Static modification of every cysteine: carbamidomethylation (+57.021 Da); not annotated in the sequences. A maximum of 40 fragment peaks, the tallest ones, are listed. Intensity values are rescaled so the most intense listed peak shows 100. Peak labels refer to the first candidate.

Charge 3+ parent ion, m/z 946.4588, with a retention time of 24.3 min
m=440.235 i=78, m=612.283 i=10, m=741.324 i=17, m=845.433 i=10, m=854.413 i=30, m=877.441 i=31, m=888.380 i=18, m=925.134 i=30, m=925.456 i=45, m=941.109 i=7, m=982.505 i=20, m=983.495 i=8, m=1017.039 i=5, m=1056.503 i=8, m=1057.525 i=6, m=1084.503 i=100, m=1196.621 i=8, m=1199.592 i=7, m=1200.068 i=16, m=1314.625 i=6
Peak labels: 440.235 y4, 612.283 y6 +GD, 741.324 y7 +E, 854.413 y8 +I, 982.505 y9 +K, 1196.621 y11 +TL, 877.441 y16(2+), 888.380 b8, 1084.503 b10 +PV, 845.433 y16-CH4SO(2+), 1056.503 a10
Peptide candidates:
* SGQSEDRQPVPGQQM[+15.9949]TLKIEGDHGAR | probable
Modifications: oxidation on M15
Calculated monoisotopic mass: 2836.3522 Da
Cleavages seen: 8 of 25
From protein: Complement C3 (C3, P01024)
Location: 567-592
Observed mass: 2836.355 Da

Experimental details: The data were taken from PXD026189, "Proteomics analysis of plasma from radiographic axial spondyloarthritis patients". The material is from Homo sapiens. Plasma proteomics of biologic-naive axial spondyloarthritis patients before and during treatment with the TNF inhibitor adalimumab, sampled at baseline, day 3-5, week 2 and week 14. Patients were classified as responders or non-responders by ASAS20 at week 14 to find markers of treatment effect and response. Sample details: material: depleted plasma; treatment: adalimumab; clinical group: axial spondyloarthritis, responder. Proteins were subjected to digestion with trypsin. Mass spectrometer: Q Exactive HF.